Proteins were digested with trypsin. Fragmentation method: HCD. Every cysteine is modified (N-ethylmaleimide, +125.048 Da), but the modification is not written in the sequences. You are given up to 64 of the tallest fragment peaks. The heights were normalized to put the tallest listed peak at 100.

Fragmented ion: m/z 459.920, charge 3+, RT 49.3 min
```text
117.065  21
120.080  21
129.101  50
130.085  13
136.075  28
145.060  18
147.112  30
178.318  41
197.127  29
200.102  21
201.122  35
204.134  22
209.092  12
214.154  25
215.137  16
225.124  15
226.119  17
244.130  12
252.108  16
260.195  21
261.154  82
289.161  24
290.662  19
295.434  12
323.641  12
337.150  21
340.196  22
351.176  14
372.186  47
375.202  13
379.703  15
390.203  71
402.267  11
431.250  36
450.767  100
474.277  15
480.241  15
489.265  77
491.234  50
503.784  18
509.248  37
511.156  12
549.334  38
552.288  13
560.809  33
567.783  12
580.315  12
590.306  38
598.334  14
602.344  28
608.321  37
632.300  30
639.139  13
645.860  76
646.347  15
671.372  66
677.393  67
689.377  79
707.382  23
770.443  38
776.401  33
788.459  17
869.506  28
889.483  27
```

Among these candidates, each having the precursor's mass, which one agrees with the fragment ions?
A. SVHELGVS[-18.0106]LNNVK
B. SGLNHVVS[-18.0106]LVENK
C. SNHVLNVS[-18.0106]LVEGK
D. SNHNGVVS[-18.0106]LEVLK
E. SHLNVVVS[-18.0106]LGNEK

B
Number of matched b and y ions: 2 for A, 18 for B, 3 for C, 3 for D and 3 for E.

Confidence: 0.90
Identified fragments: a(2) (117.065), y(1)-H2O (129.101), y(1)-NH3 (130.085), b(2) (145.060), y(1) (147.112), y(2)-NH3 (244.130), int(NH) (252.108), y(2) (261.154), int(NHV) (351.176), b(4) (372.186), b(8)-H2O^2 (379.703), y(3) (390.203), y(4) (489.265), b(5)-H2O (491.234), y(9)^2 (503.784), b(5) (509.248), y(10)-NH3^2 (552.288), y(10)^2 (560.809), a(6) (580.315), b(6)-H2O (590.306), y(5) (602.344), b(6) (608.321), y(12)^2 (645.860), y(6) (671.372), b(7)-H2O (689.377), b(7) (707.382), y(7) (770.443), b(8) (776.401), y(8) (869.506), b(9) (889.483)